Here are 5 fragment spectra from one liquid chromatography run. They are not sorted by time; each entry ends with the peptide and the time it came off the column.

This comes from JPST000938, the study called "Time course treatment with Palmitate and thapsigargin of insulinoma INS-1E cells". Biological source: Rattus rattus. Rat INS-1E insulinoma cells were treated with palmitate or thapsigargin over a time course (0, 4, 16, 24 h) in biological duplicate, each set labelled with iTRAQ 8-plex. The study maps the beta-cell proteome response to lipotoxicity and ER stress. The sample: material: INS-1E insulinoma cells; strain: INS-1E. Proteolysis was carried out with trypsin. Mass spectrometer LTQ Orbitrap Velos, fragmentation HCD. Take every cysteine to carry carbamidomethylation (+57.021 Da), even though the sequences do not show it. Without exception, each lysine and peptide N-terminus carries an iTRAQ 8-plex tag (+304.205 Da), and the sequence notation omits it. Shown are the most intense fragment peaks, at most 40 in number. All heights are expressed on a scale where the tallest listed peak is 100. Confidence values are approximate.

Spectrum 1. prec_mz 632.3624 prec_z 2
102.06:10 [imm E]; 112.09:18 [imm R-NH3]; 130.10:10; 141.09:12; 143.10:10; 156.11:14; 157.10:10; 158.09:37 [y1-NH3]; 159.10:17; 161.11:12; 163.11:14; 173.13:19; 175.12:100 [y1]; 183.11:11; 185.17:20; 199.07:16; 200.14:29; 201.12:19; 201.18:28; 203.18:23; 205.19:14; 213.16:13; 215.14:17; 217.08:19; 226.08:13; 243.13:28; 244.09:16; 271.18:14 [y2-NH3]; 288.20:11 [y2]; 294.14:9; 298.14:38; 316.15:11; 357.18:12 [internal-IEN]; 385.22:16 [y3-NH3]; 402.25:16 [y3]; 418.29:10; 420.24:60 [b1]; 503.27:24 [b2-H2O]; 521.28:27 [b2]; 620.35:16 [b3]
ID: DTVIENLR
How sure: 99%
Eluted at 53.3 min

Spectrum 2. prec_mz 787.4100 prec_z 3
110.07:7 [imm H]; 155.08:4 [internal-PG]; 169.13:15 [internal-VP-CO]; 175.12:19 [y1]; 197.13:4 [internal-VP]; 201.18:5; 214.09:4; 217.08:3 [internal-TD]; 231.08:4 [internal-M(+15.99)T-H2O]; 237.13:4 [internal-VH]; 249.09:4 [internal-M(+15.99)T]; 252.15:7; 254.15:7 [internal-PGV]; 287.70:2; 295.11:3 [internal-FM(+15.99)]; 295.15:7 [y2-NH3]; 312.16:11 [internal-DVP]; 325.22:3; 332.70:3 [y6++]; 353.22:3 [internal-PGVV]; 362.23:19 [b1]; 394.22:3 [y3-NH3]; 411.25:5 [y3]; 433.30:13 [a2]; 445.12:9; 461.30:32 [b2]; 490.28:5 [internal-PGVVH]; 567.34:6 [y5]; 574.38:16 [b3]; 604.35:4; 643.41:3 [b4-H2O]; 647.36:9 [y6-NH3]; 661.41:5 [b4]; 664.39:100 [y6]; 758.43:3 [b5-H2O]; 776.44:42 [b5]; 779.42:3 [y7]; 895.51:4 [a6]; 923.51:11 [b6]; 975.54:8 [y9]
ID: GVLSDFM(+15.99)TDVPVDPGVVHR
How sure: 99%
Eluted at 69.5 min

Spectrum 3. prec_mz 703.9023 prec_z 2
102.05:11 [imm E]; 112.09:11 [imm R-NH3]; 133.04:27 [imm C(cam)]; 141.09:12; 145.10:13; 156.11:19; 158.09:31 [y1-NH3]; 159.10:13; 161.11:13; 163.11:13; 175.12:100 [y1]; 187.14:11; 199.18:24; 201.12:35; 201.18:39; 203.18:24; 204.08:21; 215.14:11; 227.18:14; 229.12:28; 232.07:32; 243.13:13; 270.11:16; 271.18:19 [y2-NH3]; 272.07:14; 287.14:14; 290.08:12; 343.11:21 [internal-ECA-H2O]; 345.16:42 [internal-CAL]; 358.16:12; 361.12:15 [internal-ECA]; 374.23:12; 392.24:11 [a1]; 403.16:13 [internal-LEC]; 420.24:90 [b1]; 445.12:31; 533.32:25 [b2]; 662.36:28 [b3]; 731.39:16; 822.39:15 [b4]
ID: DLECALLLR
How sure: 99%
Eluted at 70.0 min

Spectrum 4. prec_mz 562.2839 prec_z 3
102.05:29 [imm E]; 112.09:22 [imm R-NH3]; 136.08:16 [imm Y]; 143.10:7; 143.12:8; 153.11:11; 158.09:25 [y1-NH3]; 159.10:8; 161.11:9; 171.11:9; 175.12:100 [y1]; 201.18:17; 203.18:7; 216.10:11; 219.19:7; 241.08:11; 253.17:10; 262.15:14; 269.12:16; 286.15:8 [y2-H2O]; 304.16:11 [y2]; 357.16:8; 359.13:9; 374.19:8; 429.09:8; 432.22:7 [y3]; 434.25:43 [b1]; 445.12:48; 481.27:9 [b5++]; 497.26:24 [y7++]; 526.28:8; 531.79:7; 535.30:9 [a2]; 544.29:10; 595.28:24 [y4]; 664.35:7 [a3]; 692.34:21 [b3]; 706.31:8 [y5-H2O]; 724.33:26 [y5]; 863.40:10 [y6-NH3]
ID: EEELREYQER
How sure: 99%
Eluted at 40.2 min

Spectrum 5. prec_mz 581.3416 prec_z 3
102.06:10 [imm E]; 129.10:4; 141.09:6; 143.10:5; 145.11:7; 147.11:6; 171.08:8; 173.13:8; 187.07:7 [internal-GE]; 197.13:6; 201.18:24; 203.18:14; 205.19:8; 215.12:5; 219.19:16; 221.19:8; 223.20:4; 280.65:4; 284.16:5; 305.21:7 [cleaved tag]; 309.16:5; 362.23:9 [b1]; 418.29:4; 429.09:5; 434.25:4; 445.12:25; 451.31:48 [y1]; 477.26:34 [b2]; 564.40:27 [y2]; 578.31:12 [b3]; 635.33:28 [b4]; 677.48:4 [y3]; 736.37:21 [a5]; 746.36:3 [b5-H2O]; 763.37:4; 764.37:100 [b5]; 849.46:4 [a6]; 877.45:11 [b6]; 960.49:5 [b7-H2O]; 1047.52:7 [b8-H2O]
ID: GDTGEITSLLK
How sure: 99%
Eluted at 64.6 min